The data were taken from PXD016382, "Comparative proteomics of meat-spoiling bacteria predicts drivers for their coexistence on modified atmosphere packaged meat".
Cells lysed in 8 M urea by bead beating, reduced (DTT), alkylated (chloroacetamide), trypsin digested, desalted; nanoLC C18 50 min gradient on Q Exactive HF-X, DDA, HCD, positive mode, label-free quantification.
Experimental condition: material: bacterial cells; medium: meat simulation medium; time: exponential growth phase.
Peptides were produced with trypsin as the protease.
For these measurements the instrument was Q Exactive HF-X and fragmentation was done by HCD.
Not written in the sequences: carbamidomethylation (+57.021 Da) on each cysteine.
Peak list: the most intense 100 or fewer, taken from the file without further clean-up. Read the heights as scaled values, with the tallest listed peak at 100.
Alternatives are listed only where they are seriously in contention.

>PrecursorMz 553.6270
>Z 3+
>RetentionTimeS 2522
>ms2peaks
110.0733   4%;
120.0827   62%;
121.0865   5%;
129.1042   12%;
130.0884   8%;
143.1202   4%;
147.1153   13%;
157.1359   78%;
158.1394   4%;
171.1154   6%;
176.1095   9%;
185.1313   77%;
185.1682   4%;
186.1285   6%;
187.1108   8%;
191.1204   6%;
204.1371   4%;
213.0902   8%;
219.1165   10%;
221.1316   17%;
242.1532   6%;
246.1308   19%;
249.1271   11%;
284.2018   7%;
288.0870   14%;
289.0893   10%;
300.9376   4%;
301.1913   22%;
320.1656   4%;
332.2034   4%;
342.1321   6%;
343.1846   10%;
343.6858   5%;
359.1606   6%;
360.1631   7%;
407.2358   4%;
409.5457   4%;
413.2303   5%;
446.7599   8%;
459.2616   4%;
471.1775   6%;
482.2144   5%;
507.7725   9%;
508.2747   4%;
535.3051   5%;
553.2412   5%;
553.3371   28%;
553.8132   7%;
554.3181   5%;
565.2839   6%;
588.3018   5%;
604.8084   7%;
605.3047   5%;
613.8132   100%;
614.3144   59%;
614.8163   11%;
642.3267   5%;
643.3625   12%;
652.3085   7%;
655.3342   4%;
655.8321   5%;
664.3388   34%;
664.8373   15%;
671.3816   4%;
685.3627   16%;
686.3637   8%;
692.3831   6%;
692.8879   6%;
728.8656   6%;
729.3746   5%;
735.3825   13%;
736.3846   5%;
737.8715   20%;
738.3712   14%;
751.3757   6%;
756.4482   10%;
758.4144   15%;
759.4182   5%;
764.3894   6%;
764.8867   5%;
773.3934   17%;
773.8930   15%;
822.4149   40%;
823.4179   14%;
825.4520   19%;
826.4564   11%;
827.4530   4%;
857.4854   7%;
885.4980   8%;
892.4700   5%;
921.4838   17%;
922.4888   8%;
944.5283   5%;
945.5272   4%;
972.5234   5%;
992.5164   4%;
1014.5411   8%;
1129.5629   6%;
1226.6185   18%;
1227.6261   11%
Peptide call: IAFTPDEEIGRGPEK
Probability correct: 0.99
Formula: C73H115N19O25
Calculated monoisotopic mass: 1657.8312 Da
Precursor mass error: +16.9 ppm
Matched intensity: 62%
Bonds covered: 11 of 14
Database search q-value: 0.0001
Taxon: Brochothrix thermosphacta
Ions assigned:
Imm-F	120.0827
Imm-F iso1	121.0865
y1-H2O	129.1042
y1-NH3	130.0884
int(IG-CO)	143.1202
y1	147.1153
a2	157.1359
a2 iso1	158.1394
int(IG)	171.1154
b2	185.1313
y3^2	187.1108
int(AF-CO)	191.1204
int(PD)	213.0902
int(AF)	219.1165
int(FT-CO)	221.1316
int(FT)	249.1271
int(AFT)	320.1656
b3	332.2034
int(PDE)	342.1321
int(PDEE)	471.1775
y9^2	507.7725
y9^2 iso1	508.2747
y10^2	565.2839
y11-H2O^2	604.8084
y11-H2O^2 iso1	605.3047
y11^2	613.8132
y11^2 iso1	614.3144
y11^2 iso2	614.8163
y6	643.3625
y12-H2O^2	655.3342
y12-H2O^2 iso1	655.8321
y12^2	664.3388
y12^2 iso1	664.8373
y13-H2O^2	728.8656
y13^2	737.8715
y13^2 iso1	738.3712
y7	756.4482
y14-H2O^2	764.3894
y14-H2O^2 iso1	764.8867
y14^2	773.3934
y14^2 iso1	773.8930
y8	885.4980
y9	1014.5411
y10	1129.5629
y11	1226.6185
y11 iso1	1227.6261
Probably co-isolated: CLIRPANFPEGTPGK [z=3] - y2 204.1371, y3 301.1913, y5 459.2616, y7 685.3627, b7 825.4520, b8 972.5234